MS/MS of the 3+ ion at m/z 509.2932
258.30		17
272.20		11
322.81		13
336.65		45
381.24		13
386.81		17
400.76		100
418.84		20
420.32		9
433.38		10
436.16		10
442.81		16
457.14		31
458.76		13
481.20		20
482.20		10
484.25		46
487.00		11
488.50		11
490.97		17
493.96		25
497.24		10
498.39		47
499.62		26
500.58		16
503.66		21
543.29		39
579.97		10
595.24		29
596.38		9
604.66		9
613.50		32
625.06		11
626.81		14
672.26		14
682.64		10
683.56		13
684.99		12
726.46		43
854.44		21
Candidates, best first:
  [TMTpro]-THEQLT[Formyl]PLVR [fairly confident]
Mods: a TMTpro tag on the N-terminus and formylation on T6 | Molecular formula: C61[13C]7H113N17[15N]2O20 | Calculated monoisotopic mass: 1524.8585 Da | Mass error: -0.5 ppm | Explained intensity: 47% | Backbone bonds with an ion: 6 of 9 | From protein: Apolipoprotein A-II (Apoa2, P09813) | Residues: 68-77 | Organism: Mus musculus | Measured neutral mass: 1524.858 Da | Residues the ladder does not order: T1-H2, P7-L8, V9-R10
Annotation: b2²⁺ (272.20) | b3²⁺ (336.65) | b4²⁺ (400.76) | b5²⁺ (457.14) | y4 (484.25) | b2 (543.29) | y5 (613.50) | b8²⁺ (626.81) | b3 (672.26) | y6 (726.46) | y7 (854.44)

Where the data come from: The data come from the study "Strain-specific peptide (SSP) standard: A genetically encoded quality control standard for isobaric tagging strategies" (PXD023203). Organism of origin: Mus musculus. Conditions of this sample: material: liver; mixed channels: liver from 8 mouse strains (129S1/SvImJ, A/J, C57BL/6J, CAST/EiJ, NOD/ShiLtJ, NZO/HlLtJ, PWK/PhJ, WSB/EiJ). Peptides were generated by digestion with trypsin. Tandem mass spectra were obtained on Orbitrap Eclipse by means of CID fragmentation. Expect fragment mass errors of up to 0.5 m/z.